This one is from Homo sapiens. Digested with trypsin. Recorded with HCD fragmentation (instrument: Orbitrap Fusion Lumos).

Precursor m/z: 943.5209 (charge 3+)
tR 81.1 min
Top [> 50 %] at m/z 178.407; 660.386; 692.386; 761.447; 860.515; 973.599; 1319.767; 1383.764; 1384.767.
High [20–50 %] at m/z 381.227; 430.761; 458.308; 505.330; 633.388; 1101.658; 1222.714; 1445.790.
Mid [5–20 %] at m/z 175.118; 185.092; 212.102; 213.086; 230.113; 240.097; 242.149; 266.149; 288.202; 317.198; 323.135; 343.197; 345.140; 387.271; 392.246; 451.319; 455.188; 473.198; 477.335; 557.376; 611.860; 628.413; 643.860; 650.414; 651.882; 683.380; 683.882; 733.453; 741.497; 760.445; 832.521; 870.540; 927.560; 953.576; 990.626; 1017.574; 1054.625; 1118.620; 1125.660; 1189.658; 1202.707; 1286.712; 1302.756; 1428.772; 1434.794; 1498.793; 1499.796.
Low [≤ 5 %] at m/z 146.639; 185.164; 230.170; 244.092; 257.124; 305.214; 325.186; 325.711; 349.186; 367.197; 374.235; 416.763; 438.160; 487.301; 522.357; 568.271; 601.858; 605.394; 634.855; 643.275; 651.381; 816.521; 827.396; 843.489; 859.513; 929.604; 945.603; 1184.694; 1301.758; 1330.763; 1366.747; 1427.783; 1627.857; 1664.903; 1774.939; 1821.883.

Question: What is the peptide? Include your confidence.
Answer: [+304.2071]-SIQQVLQTQDPPATM[+15.9949]ELAVAVLR
Probability correct: 99%

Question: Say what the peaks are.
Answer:
175.118 y1
288.202 y2
387.271 y3
458.308 y4
557.376 y5
628.413 y6
741.497 y7
870.540 y8
1017.574 y9
1118.620 y10
1189.658 y11
1286.712 y12
643.860 y12++
1383.764 y13
692.386 y13++
1498.793 y14
392.246 b1
505.330 b2
633.388 b3
761.447 b4
860.515 b5
973.599 b6
1101.658 b7
1202.707 b8
1330.763 b9
1445.790 b10
953.576 y9-CH4SO
1054.625 y10-CH4SO
1125.660 y11-CH4SO
1222.714 y12-CH4SO
611.860 y12-CH4SO++
634.855 y12-H2O++
1319.767 y13-CH4SO
1366.747 y13-NH3
660.386 y13-CH4SO++
683.380 y13-H2O++
1434.794 y14-CH4SO
843.489 b5-NH3
1184.694 b8-H2O
1427.783 b10-H2O
1428.772 b10-NH3
477.335 a2
605.394 a3
733.453 a4
832.521 a5
945.603 a6
185.092 int DP-CO
212.102 int QT-H2O
213.086 int DP
230.113 int QT
242.149 int IQ
244.092 int QD
257.124 int QQ
266.149 int PPA
325.186 int LQT-H2O
343.197 int LQT
345.140 int TQD
367.197 int PPAT
473.198 int QTQD
643.275 int PPATM[+15.9949]E
305.214 cleaved tag
683.882 y13-H2O++ isotope
1384.767 y13 isotope